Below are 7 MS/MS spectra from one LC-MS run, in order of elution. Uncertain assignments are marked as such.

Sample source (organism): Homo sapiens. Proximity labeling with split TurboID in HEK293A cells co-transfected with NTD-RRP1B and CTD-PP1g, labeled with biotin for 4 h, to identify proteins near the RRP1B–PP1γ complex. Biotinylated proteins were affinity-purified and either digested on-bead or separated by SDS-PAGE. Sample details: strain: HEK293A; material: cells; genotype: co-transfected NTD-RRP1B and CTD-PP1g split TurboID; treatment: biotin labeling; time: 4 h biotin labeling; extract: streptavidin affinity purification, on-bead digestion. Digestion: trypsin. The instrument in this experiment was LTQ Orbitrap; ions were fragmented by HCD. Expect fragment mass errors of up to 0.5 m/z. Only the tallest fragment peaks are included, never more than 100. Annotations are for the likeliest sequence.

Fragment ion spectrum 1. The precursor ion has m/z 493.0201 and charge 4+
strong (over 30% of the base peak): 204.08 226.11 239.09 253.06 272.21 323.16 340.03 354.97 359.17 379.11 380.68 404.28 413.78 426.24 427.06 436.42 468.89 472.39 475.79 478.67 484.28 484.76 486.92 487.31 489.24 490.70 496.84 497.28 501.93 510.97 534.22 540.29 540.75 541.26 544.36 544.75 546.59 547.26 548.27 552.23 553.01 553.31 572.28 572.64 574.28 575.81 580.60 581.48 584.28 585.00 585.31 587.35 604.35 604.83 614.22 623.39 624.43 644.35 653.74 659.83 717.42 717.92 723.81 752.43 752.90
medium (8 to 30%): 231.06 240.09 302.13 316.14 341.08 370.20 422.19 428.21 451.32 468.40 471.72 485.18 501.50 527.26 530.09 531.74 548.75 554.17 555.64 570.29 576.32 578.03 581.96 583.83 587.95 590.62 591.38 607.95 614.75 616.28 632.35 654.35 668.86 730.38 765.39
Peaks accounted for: -
Leading candidate: no reliable match

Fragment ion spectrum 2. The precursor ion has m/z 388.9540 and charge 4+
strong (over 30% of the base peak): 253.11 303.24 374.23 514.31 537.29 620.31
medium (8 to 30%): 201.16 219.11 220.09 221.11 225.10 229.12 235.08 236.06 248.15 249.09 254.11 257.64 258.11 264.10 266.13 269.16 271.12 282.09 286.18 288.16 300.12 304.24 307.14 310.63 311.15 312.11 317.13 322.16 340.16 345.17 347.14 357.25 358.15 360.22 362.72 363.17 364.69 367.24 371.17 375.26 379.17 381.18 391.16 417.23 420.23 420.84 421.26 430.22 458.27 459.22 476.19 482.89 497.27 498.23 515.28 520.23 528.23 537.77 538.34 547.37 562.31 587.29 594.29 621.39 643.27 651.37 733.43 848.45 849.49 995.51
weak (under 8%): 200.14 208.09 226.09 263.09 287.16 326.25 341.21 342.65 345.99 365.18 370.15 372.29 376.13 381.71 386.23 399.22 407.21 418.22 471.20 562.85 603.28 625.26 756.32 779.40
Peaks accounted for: -
Leading candidate: no confident match

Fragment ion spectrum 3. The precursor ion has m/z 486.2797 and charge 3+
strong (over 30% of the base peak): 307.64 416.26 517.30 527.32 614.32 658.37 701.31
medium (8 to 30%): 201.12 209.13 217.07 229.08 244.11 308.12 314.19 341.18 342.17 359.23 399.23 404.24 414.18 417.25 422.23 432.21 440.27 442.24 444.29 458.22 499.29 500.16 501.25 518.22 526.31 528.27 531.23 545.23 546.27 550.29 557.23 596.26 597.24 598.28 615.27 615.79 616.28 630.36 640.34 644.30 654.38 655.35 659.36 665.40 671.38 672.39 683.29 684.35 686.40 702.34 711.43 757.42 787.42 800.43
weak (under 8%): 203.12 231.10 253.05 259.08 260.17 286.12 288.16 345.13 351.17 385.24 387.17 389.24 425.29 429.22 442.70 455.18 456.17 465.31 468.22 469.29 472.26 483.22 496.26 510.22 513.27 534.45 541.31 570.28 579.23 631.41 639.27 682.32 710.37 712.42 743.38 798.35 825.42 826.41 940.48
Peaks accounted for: -
Leading candidate: no reliable match

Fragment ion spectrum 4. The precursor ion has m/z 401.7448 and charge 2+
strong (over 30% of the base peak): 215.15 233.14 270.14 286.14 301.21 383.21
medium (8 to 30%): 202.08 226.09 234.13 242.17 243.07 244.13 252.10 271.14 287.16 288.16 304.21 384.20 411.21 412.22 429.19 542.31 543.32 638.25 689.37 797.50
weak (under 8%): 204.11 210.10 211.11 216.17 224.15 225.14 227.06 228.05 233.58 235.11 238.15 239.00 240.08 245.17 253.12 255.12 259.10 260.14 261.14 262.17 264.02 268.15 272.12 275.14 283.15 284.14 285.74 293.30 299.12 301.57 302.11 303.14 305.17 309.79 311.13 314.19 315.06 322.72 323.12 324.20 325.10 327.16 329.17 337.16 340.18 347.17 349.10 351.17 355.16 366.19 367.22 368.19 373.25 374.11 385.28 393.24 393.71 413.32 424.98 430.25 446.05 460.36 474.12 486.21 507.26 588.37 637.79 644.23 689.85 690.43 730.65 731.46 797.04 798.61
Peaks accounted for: -
Leading candidate: none found

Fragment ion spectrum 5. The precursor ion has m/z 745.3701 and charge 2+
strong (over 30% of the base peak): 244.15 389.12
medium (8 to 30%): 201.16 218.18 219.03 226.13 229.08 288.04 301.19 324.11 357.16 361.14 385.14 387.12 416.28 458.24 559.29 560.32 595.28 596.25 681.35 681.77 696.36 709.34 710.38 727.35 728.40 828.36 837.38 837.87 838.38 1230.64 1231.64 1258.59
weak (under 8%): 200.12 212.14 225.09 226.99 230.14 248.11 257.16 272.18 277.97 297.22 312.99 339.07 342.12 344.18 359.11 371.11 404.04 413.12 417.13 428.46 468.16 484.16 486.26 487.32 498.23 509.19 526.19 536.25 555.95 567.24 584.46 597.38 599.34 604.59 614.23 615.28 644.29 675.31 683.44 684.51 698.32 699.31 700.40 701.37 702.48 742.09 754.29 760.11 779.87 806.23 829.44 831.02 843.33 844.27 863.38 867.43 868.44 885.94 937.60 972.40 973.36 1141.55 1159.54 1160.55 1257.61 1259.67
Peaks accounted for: -
Leading candidate: unassigned

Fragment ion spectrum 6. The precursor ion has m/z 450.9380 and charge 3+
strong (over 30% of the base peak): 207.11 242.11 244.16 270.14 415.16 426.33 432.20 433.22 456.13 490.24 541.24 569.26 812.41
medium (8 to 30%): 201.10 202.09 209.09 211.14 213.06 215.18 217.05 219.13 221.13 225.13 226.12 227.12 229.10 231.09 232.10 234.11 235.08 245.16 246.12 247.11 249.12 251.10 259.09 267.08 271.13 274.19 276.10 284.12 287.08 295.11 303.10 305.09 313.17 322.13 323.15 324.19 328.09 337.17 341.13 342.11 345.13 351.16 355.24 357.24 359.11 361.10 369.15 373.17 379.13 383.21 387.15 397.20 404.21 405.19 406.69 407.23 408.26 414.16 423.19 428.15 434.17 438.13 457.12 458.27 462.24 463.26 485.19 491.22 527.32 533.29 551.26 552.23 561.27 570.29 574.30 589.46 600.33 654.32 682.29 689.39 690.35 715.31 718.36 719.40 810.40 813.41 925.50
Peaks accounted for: 244.16 y2; 357.24 y3; 485.19 y4; 600.33 y5; 715.31 y6; 812.41 y7; 406.69 y7 2+; 925.50 y8; 527.32 y9 2+; 426.33 b4; 270.14 a3 or b5 2+; 813.41 y7 M+1
Leading candidate: LAIKLPDDQIPK
Confidence: 95%
Alternatives: none in contention
PTMs: none
Molecular formula: C62H107N15O18
Precursor error: +0.2 ppm
Intensity explained: 18%
Bond coverage: 8 of 11
Protein's organism: Homo sapiens
Stretches of unproven order: L1-I3, P11-K12

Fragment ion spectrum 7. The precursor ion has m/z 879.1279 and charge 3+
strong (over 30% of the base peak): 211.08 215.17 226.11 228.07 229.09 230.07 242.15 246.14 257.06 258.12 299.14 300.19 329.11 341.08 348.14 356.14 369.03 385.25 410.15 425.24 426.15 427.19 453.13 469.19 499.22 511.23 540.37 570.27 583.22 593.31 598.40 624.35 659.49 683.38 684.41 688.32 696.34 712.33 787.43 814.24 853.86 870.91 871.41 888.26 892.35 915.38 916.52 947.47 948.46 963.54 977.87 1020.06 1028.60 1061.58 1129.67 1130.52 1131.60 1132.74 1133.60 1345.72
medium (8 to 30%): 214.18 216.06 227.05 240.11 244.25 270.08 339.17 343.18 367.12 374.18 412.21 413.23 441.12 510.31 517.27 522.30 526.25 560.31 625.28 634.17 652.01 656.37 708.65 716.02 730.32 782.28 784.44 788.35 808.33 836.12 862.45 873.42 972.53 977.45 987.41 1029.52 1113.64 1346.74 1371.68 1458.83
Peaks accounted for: -
Leading candidate: unknown